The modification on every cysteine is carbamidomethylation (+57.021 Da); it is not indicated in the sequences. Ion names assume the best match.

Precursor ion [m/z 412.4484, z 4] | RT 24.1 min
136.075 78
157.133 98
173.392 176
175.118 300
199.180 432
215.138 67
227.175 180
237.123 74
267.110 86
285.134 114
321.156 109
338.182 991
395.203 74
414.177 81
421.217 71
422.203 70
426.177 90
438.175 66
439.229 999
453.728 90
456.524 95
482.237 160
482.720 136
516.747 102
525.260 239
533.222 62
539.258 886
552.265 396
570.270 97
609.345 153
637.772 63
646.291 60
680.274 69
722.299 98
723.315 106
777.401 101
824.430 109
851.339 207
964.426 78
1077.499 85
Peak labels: y1 (175.118) | y2 (338.182) | y3 (439.229) | y4 (570.270) | y10++ (646.291) | b2 (227.175) | b6 (777.401) | b7++ (453.728) | b8++ (482.237) | b9++ (539.258) | y2-NH3 (321.156) | y3-H2O (421.217) | y3-NH3 (422.203) | y4-H2O (552.265) | y10-NH3++ (637.772) | a2 (199.180) | int EH (267.110) | int HF (285.134) | int EHF (414.177) | int HEGN (438.175) | Imm-Y (136.075)
What it could be:
1. LLEHFHEGNMTYR: very strong
Elemental formula: C73H107N21O21S; Monoisotopic mass: 1645.7671 Da; Mass error: -1.6 ppm; Explained intensity: 72%; Bond coverage: 9 of 12; Protein: Putative formate dehydrogenase (FEAC_13830, A0A0D8FUU6); Location: 829-841; Taxon: Ferrimicrobium acidiphilum; Precursor neutral mass: 1645.764 Da; Order not shown by the fragments: H4-H6

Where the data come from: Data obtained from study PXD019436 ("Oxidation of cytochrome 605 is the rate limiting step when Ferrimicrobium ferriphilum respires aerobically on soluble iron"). The biological source of the sample is Ferrimicrobium acidiphilum DSM 19497. Conditions of this sample: run type: fraction series; strain: DSM 19497; material: cells; fraction: basic reverse phase fraction 11. Digestion was done with trypsin. Acquired on Orbitrap Fusion with HCD.